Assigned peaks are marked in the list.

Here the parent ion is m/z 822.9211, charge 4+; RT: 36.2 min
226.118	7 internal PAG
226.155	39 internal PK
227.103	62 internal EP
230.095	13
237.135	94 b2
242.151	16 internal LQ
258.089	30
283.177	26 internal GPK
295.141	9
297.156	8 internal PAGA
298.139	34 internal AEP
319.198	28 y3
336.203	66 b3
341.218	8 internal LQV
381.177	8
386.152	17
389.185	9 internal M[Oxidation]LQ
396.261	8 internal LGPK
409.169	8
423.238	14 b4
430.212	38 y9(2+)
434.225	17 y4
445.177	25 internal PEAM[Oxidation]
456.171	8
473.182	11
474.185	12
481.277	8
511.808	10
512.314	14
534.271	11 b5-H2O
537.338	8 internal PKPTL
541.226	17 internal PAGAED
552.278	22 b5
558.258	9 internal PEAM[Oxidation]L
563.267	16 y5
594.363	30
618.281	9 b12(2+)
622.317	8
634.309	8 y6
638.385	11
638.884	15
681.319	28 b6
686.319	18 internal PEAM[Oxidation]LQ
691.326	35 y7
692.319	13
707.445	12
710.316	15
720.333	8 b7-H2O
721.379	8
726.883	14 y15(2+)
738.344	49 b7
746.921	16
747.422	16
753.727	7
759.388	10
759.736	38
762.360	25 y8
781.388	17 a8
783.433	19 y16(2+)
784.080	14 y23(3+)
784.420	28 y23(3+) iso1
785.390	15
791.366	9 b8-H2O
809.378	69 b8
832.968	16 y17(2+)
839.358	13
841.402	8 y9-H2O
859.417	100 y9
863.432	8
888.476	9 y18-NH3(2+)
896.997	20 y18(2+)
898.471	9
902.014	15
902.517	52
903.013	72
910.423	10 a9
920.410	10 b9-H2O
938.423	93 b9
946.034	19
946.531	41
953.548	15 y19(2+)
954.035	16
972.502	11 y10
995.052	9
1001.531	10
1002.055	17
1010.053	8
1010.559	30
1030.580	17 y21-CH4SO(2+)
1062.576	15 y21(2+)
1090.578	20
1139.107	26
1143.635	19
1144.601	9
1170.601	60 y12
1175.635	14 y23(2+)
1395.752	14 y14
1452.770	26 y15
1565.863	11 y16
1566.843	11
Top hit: VHVSEEGAEPEAM[Oxidation]LQVLGPKPTLPAGAEDTAK isolated at M+1
Match probability: 90%
Modifications: oxidation on M13; Intensity explained: 64%; Precursor neutral mass: 3287.655 Da (M+1 peak)

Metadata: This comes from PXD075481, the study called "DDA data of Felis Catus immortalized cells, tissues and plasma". Sample: Felis catus. The digestion used trypsin. Spectra were recorded on Q Exactive HF using HCD fragmentation.